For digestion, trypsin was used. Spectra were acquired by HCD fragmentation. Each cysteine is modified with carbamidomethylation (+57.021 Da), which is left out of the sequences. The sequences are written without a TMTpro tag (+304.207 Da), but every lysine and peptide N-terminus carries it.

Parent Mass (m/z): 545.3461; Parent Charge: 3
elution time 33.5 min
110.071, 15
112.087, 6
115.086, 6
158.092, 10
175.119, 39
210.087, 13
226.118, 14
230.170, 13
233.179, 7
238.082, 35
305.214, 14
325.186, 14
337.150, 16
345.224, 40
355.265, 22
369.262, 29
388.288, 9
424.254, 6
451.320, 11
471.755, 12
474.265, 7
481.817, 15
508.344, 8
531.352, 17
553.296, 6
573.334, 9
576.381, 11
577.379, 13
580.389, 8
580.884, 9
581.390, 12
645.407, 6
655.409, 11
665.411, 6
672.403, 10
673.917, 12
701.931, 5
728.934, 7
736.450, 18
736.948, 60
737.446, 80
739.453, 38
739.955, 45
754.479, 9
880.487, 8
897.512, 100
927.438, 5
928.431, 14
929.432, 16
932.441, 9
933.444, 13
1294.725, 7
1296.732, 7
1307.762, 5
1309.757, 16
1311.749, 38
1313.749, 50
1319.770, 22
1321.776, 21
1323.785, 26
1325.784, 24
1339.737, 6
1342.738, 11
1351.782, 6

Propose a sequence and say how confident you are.
KPQVVEGLR, 0.99

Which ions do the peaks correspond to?
897.512 y8 | 345.224 y3 | 175.119 y1 | 369.262 b1 2+ | 531.352 b4 2+ | 481.817 b3 2+ | 325.186 internal-PQV | 305.214 cleaved tag | 581.390 b5 2+ isotope | 673.917 b7 2+ | 158.092 y1-NH3 | 672.403 y6 | 573.334 y5 | 580.884 b5 2+ | 880.487 y8-NH3 | 474.265 y4 | 424.254 internal-PQVV | 645.407 b6 2+ | 112.087 imm. R-NH3 | 553.296 internal-PQVVE